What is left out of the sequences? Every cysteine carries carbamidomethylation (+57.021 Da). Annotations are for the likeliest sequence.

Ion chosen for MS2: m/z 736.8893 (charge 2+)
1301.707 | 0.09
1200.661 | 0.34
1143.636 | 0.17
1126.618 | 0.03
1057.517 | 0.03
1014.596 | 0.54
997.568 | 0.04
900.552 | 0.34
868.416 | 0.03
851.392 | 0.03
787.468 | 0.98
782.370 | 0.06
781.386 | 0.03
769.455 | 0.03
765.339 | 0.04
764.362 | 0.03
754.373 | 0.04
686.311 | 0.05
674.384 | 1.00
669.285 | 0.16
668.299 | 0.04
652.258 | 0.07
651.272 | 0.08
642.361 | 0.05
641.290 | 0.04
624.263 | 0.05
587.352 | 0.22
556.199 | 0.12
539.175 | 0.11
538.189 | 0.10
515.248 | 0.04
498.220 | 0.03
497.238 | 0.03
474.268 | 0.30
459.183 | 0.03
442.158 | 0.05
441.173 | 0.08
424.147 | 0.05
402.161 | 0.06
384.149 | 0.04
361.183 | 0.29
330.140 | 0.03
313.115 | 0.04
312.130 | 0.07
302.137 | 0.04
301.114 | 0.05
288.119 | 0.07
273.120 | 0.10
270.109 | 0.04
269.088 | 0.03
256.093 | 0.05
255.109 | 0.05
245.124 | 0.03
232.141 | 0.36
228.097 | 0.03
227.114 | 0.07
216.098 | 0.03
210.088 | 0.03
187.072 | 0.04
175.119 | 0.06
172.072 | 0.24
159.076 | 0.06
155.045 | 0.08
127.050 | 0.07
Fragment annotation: 175.12 y1, 232.14 y2, 361.18 y3, 474.27 y4, 587.35 y5, 674.38 y6, 787.47 y7, 900.55 y8, 1014.60 y9, 1143.64 y10, 1200.66 y11, 1301.71 y12, 172.07 b2, 273.12 b3, 330.14 b4, 459.18 b5, 686.31 b7, 769.46 y7-H2O, 997.57 y9-NH3, 1126.62 y10-NH3, 155.05 b2-NH3, 255.11 b3-H2O, 256.09 b3-NH3, 312.13 b4-H2O, 313.12 b4-NH3, 441.17 b5-H2O, 442.16 b5-NH3, 556.20 b6-NH3, 668.30 b7-H2O, 669.29 b7-NH3, 781.39 b8-H2O, 782.37 b8-NH3, 868.42 b9-H2O, 245.12 a3, 159.08 int TG, 187.07 int GE, 216.10 int NT, 270.11 int TGE-H2O, 288.12 int TGE, 301.11 int GEN, 402.16 int NTGE
Likeliest peptide: GNTGENLLSLLEGR
Estimated confidence: confident
Molecular formula: C61H105N19O23
Calculated mass: 1471.7631 Da
Share of listed intensity explained: 85%
Observed mass: 1471.764 Da
Order not fixed by the main ion series: G1-N2

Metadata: Sampled organism(s): Photorhabdus laumondii. Proteins were digested with trypsin. The instrument was Q Exactive.